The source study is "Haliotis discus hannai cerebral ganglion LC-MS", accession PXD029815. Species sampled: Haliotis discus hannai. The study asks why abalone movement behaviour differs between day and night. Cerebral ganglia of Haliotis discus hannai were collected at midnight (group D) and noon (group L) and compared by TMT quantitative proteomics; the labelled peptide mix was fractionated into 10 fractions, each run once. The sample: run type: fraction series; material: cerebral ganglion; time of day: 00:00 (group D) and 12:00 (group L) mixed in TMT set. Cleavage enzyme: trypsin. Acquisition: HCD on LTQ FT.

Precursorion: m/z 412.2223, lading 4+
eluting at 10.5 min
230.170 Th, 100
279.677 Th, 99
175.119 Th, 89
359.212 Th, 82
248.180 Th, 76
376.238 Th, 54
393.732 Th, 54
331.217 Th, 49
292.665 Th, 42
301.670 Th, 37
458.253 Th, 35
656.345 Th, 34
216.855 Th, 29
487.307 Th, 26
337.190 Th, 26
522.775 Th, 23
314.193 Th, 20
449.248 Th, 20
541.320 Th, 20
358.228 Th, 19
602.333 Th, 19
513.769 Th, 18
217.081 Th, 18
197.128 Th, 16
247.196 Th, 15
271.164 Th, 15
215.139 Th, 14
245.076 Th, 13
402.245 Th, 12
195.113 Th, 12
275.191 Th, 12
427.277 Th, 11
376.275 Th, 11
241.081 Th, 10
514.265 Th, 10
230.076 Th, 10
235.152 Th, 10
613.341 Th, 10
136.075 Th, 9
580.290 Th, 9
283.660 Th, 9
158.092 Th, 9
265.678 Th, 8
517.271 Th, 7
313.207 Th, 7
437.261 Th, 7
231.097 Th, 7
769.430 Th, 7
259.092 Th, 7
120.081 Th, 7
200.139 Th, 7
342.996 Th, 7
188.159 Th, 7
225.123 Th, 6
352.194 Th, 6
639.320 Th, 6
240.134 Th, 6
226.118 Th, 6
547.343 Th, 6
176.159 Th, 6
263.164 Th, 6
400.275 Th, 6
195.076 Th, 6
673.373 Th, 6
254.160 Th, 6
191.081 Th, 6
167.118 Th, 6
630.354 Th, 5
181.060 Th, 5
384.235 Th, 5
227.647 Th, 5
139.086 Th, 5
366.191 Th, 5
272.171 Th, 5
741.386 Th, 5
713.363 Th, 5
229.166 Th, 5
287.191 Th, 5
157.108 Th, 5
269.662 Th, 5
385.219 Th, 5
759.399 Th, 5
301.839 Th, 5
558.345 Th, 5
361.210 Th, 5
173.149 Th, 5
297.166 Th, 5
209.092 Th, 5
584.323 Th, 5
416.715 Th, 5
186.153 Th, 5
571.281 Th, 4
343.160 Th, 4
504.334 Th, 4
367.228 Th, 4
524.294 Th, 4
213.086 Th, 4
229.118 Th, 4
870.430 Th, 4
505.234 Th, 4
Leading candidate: EK[+229.1629]DEEIDNIRR
Est. probability: 0.99
PTMs: a TMT 6/10/11-plex tag on K2 | Formula: C65[13C]4H117N20[15N]O25 | Calculated mass: 1644.8634 Da | Explained intensity: 59% | Bond coverage: 8 of 10 | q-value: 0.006 | Order not fixed by the main ion series: E1-K2, N8-I9
Labelled peaks: [(230.170, "cleaved tag"), (279.677, "y4^2"), (175.119, "y1"), (393.732, "y6^2"), (331.217, "y2"), (292.665, "b3-H2O^2"), (301.670, "b3^2"), (458.253, "y7^2"), (656.345, "y5-NH3"), (487.307, "b2"), (337.190, "y5^2"), (522.775, "y8^2"), (314.193, "y2-NH3"), (449.248, "y7-H2O^2"), (541.320, "y4-NH3"), (602.333, "b3"), (513.769, "y8-H2O^2"), (217.081, "internal DE-CO"), (271.164, "y4-NH3^2"), (245.076, "internal DE"), (427.277, "y3-NH3"), (241.081, "internal EE-H2O"), (514.265, "y8-NH3^2"), (230.076, "internal DN"), (235.152, "b2-H2O^2"), (580.290, "y9^2"), (158.092, "y1-NH3"), (313.207, "y2-H2O"), (231.097, "internal EE-CO"), (769.430, "y6-NH3"), (259.092, "internal EE"), (673.373, "y5"), (384.235, "internal NIR"), (366.191, "b4^2"), (713.363, "b4-H2O"), (157.108, "y1-H2O"), (385.219, "y6-NH3^2"), (558.345, "y4"), (584.323, "b3-H2O"), (571.281, "y9-H2O^2"), (343.160, "internal IDN"), (229.118, "internal ID")]